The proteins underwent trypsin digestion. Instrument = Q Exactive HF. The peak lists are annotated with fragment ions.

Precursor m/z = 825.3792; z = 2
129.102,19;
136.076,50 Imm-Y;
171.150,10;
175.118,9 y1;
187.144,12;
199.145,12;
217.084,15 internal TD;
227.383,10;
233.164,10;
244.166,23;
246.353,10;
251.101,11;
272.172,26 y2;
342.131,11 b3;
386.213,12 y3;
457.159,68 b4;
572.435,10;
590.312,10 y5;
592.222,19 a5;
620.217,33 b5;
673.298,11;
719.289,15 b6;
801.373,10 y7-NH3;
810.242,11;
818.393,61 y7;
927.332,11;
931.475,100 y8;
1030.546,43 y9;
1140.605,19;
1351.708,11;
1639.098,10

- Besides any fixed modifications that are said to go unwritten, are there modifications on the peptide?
  Yes, this peptide has cyclisation to pyroglutamate on the N-terminus.

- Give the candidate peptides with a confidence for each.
  [Gln->pyro-Glu]-QETDYVLNNGFNPR
Confidence in the match: high

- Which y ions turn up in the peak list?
  y1, y2, y3, y5, y7, y8 and y9.

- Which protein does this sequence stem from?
  1-phosphatidylinositol 4,5-bisphosphate phosphodiesterase delta-3 (PLCD3, Q8N3E9), residues 702 to 715.